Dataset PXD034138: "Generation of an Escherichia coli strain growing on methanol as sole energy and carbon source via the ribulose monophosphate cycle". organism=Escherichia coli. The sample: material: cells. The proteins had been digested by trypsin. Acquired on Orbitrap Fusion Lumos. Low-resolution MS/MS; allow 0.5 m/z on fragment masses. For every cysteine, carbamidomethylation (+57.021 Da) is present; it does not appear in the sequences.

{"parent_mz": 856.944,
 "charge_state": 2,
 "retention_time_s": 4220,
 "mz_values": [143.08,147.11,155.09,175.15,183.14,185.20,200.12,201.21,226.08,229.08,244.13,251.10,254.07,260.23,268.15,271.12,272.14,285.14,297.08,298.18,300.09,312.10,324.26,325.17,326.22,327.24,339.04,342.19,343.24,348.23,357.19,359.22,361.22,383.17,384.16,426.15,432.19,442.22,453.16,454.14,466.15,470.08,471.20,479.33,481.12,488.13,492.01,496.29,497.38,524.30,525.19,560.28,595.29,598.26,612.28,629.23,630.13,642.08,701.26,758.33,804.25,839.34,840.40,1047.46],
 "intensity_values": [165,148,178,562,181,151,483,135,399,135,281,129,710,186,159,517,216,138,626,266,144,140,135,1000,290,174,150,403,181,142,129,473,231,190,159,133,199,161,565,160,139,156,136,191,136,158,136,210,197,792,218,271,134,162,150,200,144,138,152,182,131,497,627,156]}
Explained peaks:
- y1, 147.11
- y2, 260.23
- y3, 361.22
- y4, 432.19
- y5, 560.28
- y10, 1047.46
- b2, 183.14
- b3, 254.07
- b4, 325.17
- b5, 453.16
- b6, 524.30
- b7, 595.29
- a2, 155.09
- a3, 226.08
- a4, 297.08
- b5 M+1, 454.14
- b6 M+1, 525.19
Possible identities:
#1 (pyro)-QAAAQAAAGDSLDKATLK: high
Modified residues: cyclisation to pyroglutamate on the N-terminus | Chemical formula: C72H121N21O27 | Monoisotopic mass: 1711.8741 Da | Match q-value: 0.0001 | Protein match: Signal peptidase I (lepB, P00803) | Organism: Escherichia coli